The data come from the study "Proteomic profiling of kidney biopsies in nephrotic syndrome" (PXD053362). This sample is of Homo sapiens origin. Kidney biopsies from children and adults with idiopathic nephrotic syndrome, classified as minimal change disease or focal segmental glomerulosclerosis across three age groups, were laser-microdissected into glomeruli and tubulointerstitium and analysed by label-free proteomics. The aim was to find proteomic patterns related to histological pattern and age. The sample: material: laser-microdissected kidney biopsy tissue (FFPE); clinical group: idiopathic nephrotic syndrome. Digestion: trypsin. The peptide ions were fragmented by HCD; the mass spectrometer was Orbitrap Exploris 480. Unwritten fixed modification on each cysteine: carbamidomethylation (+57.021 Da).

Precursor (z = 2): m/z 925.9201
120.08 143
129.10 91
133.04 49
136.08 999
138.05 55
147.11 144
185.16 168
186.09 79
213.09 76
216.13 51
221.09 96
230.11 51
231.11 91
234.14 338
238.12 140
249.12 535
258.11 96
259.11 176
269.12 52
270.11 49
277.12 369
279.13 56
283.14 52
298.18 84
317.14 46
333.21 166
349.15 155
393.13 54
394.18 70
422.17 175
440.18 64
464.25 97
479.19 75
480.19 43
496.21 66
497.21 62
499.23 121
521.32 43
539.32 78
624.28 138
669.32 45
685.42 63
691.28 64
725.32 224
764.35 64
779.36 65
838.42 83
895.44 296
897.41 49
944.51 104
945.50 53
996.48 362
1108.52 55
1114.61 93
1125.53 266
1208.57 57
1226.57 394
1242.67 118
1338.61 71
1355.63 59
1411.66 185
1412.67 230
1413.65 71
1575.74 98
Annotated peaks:
| m/z | ion |
|---|---|
| 147.11 | y1 +K |
| 234.14 | y2 +S |
| 333.21 | y3 +V |
| 464.25 | y4 +M |
| 624.28 | y5 +C |
| 725.32 | y6 +T |
| 838.42 | y7 +L |
| 895.44 | y8 +G |
| 996.48 | y9 +T |
| 1125.53 | y10 +E |
| 1226.57 | y11 +T |
| 1411.66 | y13 +GQ |
| 277.12 | b2 +EF |
| 440.18 | b3 +Y |
| 497.21 | b4 +G |
| 129.10 | y1-H2O |
| 216.13 | y2-H2O |
| 1208.57 | y11-H2O |
| 779.36 | y14-NH3++ |
| 259.11 | b2-H2O |
| 422.17 | b3-H2O |
| 479.19 | b4-H2O |
| 249.12 | a2 |
| 186.09 | int. GQ |
| 221.09 | int. YG |
| 230.11 | int. QT |
| 231.11 | int. MV |
| 349.15 | int. YGQ |
| 393.13 | int. TCM |
| 120.08 | immonium F |
| 133.04 | immonium C(cam) |
| 136.08 | immonium Y |
| 1412.67 | y13 isotope |
Assignment: EFYGQTETGLTCMVSK
Match confidence: 0.99
Elemental formula: C79H123N19O28S2
Monoisotopic mass: 1849.8226 Da
Error: +1.6 ppm
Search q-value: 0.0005
Protein: Acyl-coenzyme A synthetase ACSM2B, mitochondrial (ACSM2B, Q68CK6)
Location: 359-374
Taxon: Homo sapiens
Measured neutral mass: 1849.826 Da
Order taken from the database: E1-F2